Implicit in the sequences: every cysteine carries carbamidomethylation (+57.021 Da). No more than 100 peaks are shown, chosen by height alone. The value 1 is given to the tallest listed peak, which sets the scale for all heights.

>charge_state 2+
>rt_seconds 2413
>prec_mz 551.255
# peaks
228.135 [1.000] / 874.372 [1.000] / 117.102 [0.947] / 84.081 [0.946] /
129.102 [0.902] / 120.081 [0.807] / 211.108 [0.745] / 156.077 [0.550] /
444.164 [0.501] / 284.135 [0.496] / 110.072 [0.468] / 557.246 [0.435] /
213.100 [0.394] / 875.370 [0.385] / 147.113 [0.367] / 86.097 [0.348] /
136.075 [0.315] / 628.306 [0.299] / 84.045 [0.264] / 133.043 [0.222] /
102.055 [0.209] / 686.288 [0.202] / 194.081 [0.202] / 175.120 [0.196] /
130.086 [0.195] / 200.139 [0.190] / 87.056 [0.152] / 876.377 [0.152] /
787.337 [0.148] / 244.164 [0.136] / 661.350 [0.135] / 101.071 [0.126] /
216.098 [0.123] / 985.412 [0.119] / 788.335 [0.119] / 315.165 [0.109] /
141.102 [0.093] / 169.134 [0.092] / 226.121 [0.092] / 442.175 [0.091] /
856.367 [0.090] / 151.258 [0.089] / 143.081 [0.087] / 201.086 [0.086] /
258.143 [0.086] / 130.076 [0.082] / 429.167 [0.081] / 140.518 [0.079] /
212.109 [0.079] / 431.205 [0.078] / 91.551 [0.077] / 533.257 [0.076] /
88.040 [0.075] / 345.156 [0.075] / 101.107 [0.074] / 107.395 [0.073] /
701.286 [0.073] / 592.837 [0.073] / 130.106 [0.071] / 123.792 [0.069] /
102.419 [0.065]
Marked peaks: 84.045 = Imm-E-18 | 86.097 = Imm-L/I | 101.071 = Imm-Q | 102.055 = Imm-E | 110.072 = Imm-H | 133.043 = Imm-C(cam) | 156.077 = y1 | 200.139 = a2 | 211.108 = b2-17 | 212.109 = b2-17 isotope | 213.100 = y2 | 216.098 = int QS | 228.135 = b2 | 284.135 = y3 | 315.165 = b3 | 345.156 = int LCA | 444.164 = y4 | 557.246 = y5 | 686.288 = y6 | 787.337 = y7 | 788.335 = y7 isotope | 856.367 = y8-18 | 874.372 = y8 | 875.370 = y8 isotope | 876.377 = y8 2nd isotope | 985.412 = y9-17
Candidate: VQSTELCAGH (very high)
Modified residues: only the fixed ones; Molecular formula: C44H72N14O17S; Monoisotopic mass: 1100.4921 Da; Bond coverage: 8 of 9; Organism: Homo sapiens; Measured neutral mass: 1100.495 Da

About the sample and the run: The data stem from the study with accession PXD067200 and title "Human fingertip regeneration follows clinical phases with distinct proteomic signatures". Species sampled: Homo sapiens. Sample details: material: wound fluid; clinical group: fingertip amputation wound; treatment: silicone finger cap. Digestion enzyme: trypsin. Instrument of acquisition: Q Exactive HF.